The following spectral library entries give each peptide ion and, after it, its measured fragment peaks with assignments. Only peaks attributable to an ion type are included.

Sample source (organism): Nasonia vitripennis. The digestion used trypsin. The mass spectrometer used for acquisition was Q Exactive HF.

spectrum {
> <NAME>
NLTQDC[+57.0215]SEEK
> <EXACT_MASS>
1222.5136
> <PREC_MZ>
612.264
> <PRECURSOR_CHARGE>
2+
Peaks
86.097 / 301 immonium L/I
88.040 / 149 immonium D
129.102 / 141 y1-18
130.087 / 16 y1-17
147.113 / 75 y1
200.139 / 999 a2
211.107 / 40 b2-17
212.104 / 14 internal TQ-18
215.139 / 15 internal LT
228.134 / 341 b2
230.112 / 42 internal TQ
258.144 / 50 y2-18
276.155 / 83 y2
311.170 / 53 b3-18
329.182 / 62 b3
345.140 / 15 internal TQD
439.169 / 15 y7-18^2
492.228 / 61 y4
498.699 / 17 y8^2
546.234 / 15 y9-18^2
603.262 / 55 precursor-18^2
652.259 / 155 y5
767.286 / 239 y6
877.338 / 49 y7-18
878.318 / 143 y7-17
895.345 / 221 y7
978.376 / 44 y8-18
996.393 / 687 y8
}
Match probability: 99%

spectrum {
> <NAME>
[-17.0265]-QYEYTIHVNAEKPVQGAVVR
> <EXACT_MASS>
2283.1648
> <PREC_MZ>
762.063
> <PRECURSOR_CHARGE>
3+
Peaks
169.133 / 114 internal PV-28
175.119 / 70 y1
197.128 / 64 internal PV
209.139 / 29 internal HV-28
237.135 / 58 internal HV
247.108 / 133 a2
251.149 / 28 internal IH
265.118 / 13 internal YT
275.101 / 98 b2
325.187 / 29 internal PVQ
352.196 / 28 internal TIH
376.148 / 38 a3
404.144 / 145 b3
413.249 / 286 y8^2
422.214 / 26 internal HVNA
477.299 / 77 y9^2
501.313 / 204 y5
539.212 / 25 a4
567.205 / 50 b4
612.344 / 25 y6-17
627.682 / 37 y17^3
629.372 / 372 y6
634.356 / 108 y12^2
650.244 / 191 b5-18
668.252 / 118 b5
683.892 / 110 y13^2
728.443 / 126 y7
743.906 / 37 y14-17^2
752.421 / 346 y14^2
778.874 / 25 b13^2
808.472 / 36 y8-17
808.963 / 127 y15^2
825.492 / 999 y8
859.487 / 168 y16^2
890.399 / 13 a7
918.396 / 138 b7
941.018 / 65 y17^2
953.588 / 90 y9
1017.472 / 99 b8
1082.634 / 39 y10
1131.510 / 98 b9
1153.666 / 13 y11
1202.542 / 110 b10
1267.706 / 81 y12
1303.588 / 29 a11
1314.571 / 32 b11-17
1331.589 / 306 b11
1366.786 / 25 y13
1459.685 / 97 b12
}
Match probability: 99%

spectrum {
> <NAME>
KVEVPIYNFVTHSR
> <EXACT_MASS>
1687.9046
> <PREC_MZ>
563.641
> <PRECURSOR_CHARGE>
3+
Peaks
120.081 / 999 immonium F
136.076 / 966 immonium Y
175.119 / 362 y1
211.143 / 115 b2-17
456.281 / 136 b4
500.257 / 369 y4
599.325 / 303 y5
617.320 / 157 y10^2
666.418 / 245 b6
746.397 / 191 y6
860.438 / 229 y7
1023.503 / 137 y8
1233.639 / 103 y10
}
Match probability: 99%

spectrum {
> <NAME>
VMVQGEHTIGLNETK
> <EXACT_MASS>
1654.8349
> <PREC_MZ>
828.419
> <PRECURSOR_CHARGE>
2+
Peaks
129.102 / 742 y1-18
130.086 / 249 y1-17
147.112 / 411 y1
203.121 / 606 a2
228.134 / 212 internal VQ
230.149 / 94 y2-18
231.116 / 999 b2
248.160 / 540 y2
330.184 / 187 b3
473.238 / 340 y4-18
491.241 / 422 y4
599.807 / 91 y11^2
654.831 / 233 y12-18^2
655.320 / 340 y12-17^2
661.353 / 565 y6
663.841 / 112 y12^2
713.369 / 752 y13^2
774.428 / 286 y7
778.887 / 280 y14^2
781.367 / 87 b7
819.410 / 554 precursor-18^2
875.479 / 352 y8
882.410 / 92 b8
977.480 / 97 b9-18
995.501 / 241 b9
1012.549 / 411 y9
1052.510 / 91 b10
1141.589 / 107 y10
1165.594 / 93 b11
1198.609 / 610 y11
1279.633 / 79 b12
1309.646 / 193 y12-17
1408.693 / 270 b13
1425.734 / 180 y13
}
Match probability: 90%

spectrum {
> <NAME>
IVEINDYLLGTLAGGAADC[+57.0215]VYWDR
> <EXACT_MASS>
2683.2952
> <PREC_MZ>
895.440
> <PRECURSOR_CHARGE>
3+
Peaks
185.165 / 394 a2
197.128 / 127 internal TL-18
199.180 / 134 internal LL-28
213.159 / 326 b2
215.138 / 184 internal TL
227.175 / 138 internal LL
290.145 / 136 y2
342.203 / 201 b3
476.224 / 282 y3
569.324 / 134 b5
639.282 / 383 y4
666.352 / 158 b6-18
738.355 / 142 y5
847.419 / 232 b7
898.387 / 349 y6
960.503 / 471 b8
1013.408 / 511 y7
1084.452 / 521 y8
1130.595 / 106 b10
1155.494 / 190 y9
1212.503 / 341 y10
1213.636 / 219 b11-18
1231.639 / 123 b11
1269.529 / 999 y11
1340.567 / 478 y12
}
Match probability: 99%